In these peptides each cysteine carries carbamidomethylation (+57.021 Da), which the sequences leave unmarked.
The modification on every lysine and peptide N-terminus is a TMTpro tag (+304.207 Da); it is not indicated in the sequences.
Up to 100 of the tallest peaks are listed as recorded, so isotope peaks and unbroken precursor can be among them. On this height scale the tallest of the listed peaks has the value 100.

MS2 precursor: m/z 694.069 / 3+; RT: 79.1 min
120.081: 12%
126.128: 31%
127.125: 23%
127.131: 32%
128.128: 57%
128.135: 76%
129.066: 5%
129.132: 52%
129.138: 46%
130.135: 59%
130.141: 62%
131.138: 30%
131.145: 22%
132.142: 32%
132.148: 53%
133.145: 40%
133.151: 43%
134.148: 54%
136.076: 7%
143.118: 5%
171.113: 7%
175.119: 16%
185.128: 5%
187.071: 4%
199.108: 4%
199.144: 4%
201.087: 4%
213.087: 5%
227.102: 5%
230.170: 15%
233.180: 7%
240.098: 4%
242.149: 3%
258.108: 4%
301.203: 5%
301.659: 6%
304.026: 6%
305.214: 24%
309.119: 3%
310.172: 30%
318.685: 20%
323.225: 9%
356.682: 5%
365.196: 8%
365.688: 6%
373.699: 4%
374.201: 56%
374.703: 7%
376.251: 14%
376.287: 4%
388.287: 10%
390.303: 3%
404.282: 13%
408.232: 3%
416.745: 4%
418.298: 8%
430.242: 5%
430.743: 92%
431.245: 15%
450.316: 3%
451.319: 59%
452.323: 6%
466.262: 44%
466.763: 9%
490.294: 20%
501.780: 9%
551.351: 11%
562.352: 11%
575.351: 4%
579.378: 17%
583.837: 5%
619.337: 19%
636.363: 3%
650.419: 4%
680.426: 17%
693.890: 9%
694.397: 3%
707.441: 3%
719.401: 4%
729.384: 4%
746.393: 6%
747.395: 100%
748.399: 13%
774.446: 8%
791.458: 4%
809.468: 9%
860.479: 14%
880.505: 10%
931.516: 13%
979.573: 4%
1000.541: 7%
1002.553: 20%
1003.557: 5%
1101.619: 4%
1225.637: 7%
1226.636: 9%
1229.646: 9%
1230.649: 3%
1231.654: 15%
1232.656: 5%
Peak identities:
mz,ion
126.128,tag reporter
127.125,tag reporter
127.131,tag reporter
128.128,tag reporter
128.135,tag reporter
129.132,tag reporter
129.138,tag reporter
130.135,tag reporter
130.141,tag reporter
131.138,tag reporter
131.145,tag reporter
132.142,tag reporter
132.148,tag reporter
133.145,tag reporter
133.151,tag reporter
134.148,tag reporter
242.149,AAV internal
305.214,cleaved tag
376.251,b1
451.319,y1
452.323,y1 iso1
490.294,b2
562.352,y2-17
579.378,y2
619.337,b3
680.426,y3
719.401,a4
729.384,b4-18
747.395,b4
748.399,b4 iso1
791.458,y4-18
809.468,y4
860.479,b5
880.505,y5
931.516,b6
979.573,y6
1002.553,b7
1003.557,b7 iso1
1101.619,b8
Candidate sequences:
1. ANEQLAAVVAETQK [almost certain]
PTMs: only the fixed ones; Intensity explained: 64%; Cleavages seen: 13 of 13; Species: Rattus norvegicus

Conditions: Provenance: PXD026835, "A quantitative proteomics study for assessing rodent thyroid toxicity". Taxonomy: Rattus norvegicus. Male Wistar rats were fed the direct thyroid toxicant propylthiouracil or the indirect toxicant phenytoin at two doses for 2 or 4 weeks, or 4 weeks plus 2 weeks recovery, with vehicle-diet controls, to study thyroid toxicity by multi-omics. Liver and thyroid proteomes were measured in TMTpro 16-plex mixes, each combining treatment groups, controls and a pooled reference. The runs here are the two fractions of one liver TMT mix. Conditions of this sample: strain: Wistar (RjHan:WI), male; material: liver; fraction: 2. Enzyme: trypsin. Data were collected with HCD fragmentation on Q Exactive HF.